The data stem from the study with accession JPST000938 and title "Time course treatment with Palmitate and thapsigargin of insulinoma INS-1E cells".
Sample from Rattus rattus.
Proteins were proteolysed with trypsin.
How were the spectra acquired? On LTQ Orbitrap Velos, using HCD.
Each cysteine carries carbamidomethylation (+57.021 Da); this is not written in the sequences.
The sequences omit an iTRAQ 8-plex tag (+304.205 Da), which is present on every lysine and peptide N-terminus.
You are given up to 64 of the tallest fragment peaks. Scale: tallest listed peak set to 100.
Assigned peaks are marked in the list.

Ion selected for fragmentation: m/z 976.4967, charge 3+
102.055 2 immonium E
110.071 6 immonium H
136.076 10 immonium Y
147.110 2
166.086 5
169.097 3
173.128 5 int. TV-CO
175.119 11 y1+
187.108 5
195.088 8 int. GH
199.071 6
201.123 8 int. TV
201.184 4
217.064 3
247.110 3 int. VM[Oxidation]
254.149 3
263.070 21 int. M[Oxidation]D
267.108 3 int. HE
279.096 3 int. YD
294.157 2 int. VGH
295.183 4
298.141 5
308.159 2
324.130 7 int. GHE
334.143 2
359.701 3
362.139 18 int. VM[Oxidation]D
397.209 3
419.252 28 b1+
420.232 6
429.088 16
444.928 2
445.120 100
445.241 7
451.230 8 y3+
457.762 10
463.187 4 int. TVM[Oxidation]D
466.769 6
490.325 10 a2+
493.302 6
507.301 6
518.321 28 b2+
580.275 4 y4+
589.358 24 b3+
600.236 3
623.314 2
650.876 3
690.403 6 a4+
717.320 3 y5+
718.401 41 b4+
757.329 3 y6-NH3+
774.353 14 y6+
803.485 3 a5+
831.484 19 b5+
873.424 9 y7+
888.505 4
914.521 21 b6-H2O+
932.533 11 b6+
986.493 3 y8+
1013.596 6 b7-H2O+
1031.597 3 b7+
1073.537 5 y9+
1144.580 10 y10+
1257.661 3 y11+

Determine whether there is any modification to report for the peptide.
Yes, the peptide has oxidation on M8.

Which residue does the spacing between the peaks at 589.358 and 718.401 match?
Spacing 129.043 -> glutamate (E), residue mass 129.043.

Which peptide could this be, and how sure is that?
{"NVAELTVM[Oxidation]DVYDIASLVGHEFER": 0.99}

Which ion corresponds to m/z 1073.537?
m/z 1073.537 corresponds to y9+, i.e. the last 9 residues (SLVGHEFER), charge 1+.

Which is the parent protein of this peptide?
RILP-like protein 1 (Rilpl1, D3ZUQ0, Rattus norvegicus), residues 18 to 40; it is shared, with other genes numbering 1.

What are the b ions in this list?
b1, b2, b3, b4, b5, b6 and b7.

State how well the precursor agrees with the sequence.
Taking 976.4969 as the calculated m/z, the error equals -0.2 ppm.